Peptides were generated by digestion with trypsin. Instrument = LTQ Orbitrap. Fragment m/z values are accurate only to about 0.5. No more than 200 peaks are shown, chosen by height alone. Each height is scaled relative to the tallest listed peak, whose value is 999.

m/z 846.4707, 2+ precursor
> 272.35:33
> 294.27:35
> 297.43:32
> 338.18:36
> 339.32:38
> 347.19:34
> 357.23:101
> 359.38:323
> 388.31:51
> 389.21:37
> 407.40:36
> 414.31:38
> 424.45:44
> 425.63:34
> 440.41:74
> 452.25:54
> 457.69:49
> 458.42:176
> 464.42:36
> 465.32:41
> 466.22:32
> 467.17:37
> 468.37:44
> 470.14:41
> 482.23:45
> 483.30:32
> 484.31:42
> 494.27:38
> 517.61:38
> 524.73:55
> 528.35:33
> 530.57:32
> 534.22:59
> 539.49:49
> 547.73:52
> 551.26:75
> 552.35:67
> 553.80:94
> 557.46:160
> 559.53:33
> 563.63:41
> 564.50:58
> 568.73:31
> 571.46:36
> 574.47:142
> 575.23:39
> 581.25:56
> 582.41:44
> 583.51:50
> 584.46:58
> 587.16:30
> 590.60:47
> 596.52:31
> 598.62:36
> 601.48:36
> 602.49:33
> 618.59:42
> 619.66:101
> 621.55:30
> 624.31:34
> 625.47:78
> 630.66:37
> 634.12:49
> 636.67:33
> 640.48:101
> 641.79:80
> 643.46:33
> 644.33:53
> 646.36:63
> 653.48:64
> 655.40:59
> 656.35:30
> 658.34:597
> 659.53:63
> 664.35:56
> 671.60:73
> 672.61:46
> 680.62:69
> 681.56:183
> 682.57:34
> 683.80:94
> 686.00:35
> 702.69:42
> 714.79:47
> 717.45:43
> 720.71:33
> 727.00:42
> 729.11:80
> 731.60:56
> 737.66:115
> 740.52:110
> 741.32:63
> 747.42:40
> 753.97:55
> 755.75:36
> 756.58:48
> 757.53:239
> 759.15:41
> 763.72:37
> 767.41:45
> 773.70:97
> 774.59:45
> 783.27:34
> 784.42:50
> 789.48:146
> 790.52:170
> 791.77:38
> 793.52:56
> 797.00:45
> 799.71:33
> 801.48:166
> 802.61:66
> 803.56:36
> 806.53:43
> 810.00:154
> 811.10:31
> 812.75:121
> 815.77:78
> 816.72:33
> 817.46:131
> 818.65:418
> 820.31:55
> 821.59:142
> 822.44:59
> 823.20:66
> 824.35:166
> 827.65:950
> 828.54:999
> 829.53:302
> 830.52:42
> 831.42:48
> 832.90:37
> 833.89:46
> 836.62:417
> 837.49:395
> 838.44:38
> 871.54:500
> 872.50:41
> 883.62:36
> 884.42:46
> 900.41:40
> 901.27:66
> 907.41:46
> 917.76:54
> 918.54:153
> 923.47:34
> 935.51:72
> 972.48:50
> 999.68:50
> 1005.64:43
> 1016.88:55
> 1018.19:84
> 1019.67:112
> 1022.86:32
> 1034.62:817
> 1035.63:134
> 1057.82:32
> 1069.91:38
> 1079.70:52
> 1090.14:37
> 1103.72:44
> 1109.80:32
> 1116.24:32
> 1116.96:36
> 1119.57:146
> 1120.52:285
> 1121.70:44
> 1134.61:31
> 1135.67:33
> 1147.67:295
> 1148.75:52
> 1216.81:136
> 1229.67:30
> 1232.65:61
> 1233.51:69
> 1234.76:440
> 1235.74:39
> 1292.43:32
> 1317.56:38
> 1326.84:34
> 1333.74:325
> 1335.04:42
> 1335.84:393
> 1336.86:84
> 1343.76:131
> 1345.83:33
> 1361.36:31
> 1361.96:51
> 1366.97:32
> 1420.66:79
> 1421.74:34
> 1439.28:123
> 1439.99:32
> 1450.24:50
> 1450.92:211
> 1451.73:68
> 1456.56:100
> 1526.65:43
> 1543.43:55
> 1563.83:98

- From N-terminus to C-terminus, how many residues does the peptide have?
  Peptide length = 15 residues.

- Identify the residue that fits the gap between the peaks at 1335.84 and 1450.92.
  With a residue mass of 115.03, aspartate (D) matches the gap of 115.08.

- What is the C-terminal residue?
  Arginine, written R.

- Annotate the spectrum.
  [(339.32, "b3-H2O"), (357.23, "b3"), (359.38, "y3"), (458.42, "y4 or b4"), (528.35, "b5-NH3"), (557.46, "y5"), (574.47, "y10²⁺"), (640.48, "b6-H2O or y6-H2O"), (658.34, "y6 or b6"), (740.52, "y7-NH3"), (757.53, "y7"), (773.70, "y14-H2O²⁺"), (821.59, "b7"), (822.44, "b7 13C"), (871.54, "y8"), (872.50, "y8 13C"), (918.54, "b8-NH3"), (935.51, "b8"), (1034.62, "y9"), (1035.63, "y9 13C"), (1135.67, "b10"), (1147.67, "y10"), (1148.75, "y10 13C"), (1216.81, "b11-H2O or y11-H2O"), (1234.76, "y11"), (1235.74, "y11 13C"), (1333.74, "b12"), (1335.84, "y12"), (1336.86, "y12 13C"), (1450.92, "y13"), (1451.73, "y13 13C"), (1563.83, "y14")]

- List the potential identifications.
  {"KLDTSLYNVTVVSPR": "99%"}